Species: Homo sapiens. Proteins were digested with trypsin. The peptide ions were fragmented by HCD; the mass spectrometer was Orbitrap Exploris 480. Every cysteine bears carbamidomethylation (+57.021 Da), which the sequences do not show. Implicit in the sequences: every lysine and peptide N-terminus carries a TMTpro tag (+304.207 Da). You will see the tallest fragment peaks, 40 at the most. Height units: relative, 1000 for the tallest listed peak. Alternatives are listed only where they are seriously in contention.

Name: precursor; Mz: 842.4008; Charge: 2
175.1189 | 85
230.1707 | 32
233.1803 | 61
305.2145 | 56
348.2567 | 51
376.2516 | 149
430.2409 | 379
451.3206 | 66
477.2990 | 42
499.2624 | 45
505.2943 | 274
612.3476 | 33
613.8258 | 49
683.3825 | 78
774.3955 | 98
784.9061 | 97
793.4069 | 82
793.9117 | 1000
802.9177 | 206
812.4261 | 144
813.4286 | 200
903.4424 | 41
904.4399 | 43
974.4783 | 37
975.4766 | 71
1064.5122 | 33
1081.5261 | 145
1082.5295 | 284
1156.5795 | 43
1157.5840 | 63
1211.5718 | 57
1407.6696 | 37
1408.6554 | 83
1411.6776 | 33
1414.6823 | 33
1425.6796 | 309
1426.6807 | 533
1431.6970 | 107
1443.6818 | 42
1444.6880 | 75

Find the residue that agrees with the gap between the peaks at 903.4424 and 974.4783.
The spacing of 71.0359 matches alanine (A), whose residue mass is 71.0371.

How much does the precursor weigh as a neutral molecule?
The value is 1682.787 Da, the product of (m/z − 1.00728) and 2.

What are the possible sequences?
1) AEPGDEALS[+79.9663]PASR: 0.99

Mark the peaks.
y1 = 175.1189, whole tag = 305.2145, a1 = 348.2567, b1 = 376.2516, y4 = 430.2409, a2 = 477.2990, y5-H3PO4 = 499.2624, b2 = 505.2943, y6-H3PO4 = 612.3476, y7-H3PO4 = 683.3825, b5 = 774.3955, precursor-H3PO4++ = 793.4069, y8-H3PO4 = 812.4261, b6 = 903.4424, b6 isotope = 904.4399, b7 = 974.4783, y11-H3PO4 = 1081.5261, b9-H3PO4 = 1156.5795

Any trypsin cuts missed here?
No.